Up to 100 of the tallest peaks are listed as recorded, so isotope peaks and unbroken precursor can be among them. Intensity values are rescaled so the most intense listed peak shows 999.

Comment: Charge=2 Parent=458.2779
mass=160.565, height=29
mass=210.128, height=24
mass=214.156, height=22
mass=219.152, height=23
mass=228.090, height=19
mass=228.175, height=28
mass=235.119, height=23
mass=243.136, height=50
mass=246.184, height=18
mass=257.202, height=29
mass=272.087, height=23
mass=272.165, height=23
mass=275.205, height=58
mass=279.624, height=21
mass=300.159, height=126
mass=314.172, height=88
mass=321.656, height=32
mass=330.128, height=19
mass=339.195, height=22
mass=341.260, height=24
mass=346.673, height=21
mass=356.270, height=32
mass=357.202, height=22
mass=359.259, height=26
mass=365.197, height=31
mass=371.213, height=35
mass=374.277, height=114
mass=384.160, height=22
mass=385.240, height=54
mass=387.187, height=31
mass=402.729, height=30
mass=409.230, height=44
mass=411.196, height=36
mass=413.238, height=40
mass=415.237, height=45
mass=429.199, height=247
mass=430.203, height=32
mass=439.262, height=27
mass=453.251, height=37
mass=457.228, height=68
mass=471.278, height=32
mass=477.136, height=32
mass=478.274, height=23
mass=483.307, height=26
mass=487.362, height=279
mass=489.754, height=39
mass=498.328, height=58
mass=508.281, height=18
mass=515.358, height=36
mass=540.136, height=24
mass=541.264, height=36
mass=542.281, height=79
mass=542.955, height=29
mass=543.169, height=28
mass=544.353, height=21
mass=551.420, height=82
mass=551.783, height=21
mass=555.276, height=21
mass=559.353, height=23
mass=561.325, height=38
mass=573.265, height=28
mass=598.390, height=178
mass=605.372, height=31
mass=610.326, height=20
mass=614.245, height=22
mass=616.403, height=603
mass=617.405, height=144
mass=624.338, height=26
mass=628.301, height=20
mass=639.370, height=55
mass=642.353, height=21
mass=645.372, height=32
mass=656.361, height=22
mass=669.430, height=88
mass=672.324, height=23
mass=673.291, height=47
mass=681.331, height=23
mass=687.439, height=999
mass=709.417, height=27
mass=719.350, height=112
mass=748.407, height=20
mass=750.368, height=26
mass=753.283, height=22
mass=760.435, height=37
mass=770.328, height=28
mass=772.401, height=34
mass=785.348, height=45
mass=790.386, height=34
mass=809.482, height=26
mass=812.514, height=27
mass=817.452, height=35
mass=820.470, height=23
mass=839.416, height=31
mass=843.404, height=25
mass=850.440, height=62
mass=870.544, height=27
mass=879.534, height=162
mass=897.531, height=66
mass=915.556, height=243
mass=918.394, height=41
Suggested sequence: (fo)-SLAEIVKK [highly likely, 90%]
Calculated monoisotopic mass: 914.5437 Da
Precursor error: -2.7 ppm
Explained intensity: 55%
Precursor neutral mass: 914.541 Da
Matched peaks: 275.205 (y2) | 374.277 (y3) | 487.362 (y4) | 616.403 (y5) | 687.439 (y6) | 300.159 (b3) | 429.199 (b4) | 542.281 (b5) | 598.390 (y5-H2O) | 669.430 (y6-H2O) | 272.165 (a3) | 915.556 (prec) | 243.136 (EI internal) | 314.172 (LAE internal) | 413.238 (AEIV internal) | 430.203 (b4+i) | 617.405 (y5+i)

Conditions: The sample is from Mus musculus. Camk2a+ excitatory neurons in mice were labelled in vivo with a cell-type-specific BONCAT tool (mutant PheRS expressed under Camk2a-Cre), brain regions were dissected, and labelled nascent proteins were enriched and analysed by LC-MS. These runs compare cortex from a BONCAT transgenic mouse with a wild-type background control to identify labelled neuronal proteins. Brain tissue sonicated in urea/SDS lysis buffer, lipid and nucleic acid removal, pre-clearing, enrichment of azide-labelled proteins on DBCO agarose beads, digestion, desalting; nanoElute C18 25 cm, 32 min gradient, timsTOF Pro DDA-PASEF. Recorded for this sample: extract: BONCAT-labelled protein enrichment (DBCO beads). Enzyme used for proteolysis: trypsin. Acquisition was done on timsTOF Pro.